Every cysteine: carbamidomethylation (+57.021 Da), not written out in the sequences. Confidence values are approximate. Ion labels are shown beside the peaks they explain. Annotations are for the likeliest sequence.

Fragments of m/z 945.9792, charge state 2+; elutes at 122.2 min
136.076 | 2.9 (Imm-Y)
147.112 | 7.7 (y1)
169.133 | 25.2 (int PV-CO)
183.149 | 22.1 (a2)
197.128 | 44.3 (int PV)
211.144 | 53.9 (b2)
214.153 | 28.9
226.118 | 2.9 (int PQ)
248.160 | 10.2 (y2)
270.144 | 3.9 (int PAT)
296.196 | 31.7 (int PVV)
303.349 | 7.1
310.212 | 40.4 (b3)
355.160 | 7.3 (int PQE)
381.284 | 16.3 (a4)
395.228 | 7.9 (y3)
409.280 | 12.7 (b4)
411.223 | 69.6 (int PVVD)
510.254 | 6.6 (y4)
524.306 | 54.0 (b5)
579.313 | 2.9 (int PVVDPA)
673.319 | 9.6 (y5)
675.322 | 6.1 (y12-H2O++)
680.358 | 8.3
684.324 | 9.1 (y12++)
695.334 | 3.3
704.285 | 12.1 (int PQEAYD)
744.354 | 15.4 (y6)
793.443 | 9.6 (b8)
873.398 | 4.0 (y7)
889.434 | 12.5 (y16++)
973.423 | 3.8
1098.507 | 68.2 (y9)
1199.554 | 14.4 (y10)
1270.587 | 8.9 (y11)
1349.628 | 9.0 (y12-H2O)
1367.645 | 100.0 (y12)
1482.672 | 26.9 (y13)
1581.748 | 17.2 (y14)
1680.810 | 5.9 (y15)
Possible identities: {"IPVVDPATPQEAYDFTK": "very high, 99%"}
Formula: C87H131N19O28; Error: +1.5 ppm; Matched intensity: 94%; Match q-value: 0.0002

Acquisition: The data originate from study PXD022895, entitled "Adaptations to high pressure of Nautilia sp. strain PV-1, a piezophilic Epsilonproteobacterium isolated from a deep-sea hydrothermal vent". Species sampled: Nautilia sp. PV-1. Sample details: strain: PV-1; material: cells; genome: NZ_CP026530. Enzyme: trypsin. The measurements were made on Q Exactive HF.